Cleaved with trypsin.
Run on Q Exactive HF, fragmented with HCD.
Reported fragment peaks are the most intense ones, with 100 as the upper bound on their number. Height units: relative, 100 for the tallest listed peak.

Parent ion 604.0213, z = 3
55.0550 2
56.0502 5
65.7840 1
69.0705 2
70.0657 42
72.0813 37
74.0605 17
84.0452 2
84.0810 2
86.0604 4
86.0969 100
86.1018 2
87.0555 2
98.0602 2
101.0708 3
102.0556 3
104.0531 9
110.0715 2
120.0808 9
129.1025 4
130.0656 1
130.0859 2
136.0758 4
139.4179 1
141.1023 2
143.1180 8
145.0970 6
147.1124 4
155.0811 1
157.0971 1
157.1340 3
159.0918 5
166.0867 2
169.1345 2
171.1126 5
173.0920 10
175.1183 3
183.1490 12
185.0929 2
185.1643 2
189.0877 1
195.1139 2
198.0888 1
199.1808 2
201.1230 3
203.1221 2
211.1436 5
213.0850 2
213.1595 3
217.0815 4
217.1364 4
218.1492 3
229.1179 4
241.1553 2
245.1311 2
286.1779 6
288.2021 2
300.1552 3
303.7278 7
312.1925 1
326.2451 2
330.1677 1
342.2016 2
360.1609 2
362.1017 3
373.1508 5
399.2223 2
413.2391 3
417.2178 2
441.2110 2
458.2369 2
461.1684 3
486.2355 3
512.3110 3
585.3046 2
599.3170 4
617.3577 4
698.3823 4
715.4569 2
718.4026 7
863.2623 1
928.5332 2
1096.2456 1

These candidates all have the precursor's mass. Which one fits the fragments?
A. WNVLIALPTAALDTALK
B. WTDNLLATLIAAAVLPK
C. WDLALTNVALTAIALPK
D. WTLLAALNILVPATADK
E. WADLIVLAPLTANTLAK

The answer is E, WADLIVLAPLTANTLAK. Matching b and y ions: 2 for A, 2 for B, 4 for C, 2 for D and 10 for E.

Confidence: 0.99
Ions assigned: imm(P) (70.0657); imm(V) (72.0813); y1++ (74.0605); imm(K-NH3) (84.0810); imm(L/I) (86.0969); imm(N) (87.0555); y1-H2O+ (129.1025); y1-NH3+ (130.0859); internal-TA-CO (145.0970); y1+ (147.1124); internal-TA-H2O (155.0811); imm(W) (159.0918); internal-TA (173.0920); internal-PL-CO (183.1490); internal-IV-CO (185.1643); y2-NH3+ (201.1230); internal-PL (211.1436); internal-IV (213.1595); y2+ (218.1492); internal-DL (229.1179); internal-LTA (286.1779); internal-ADL (300.1552); internal-PLT (312.1925); internal-LIV (326.2451); internal-DLI (342.2016); b3+ (373.1508); internal-ADLI (413.2391); a4+ (458.2369); b4+ (486.2355); b5+ (599.3170); y6+ (617.3577); b6+ (698.3823); y7+ (718.4026); y9+ (928.5332)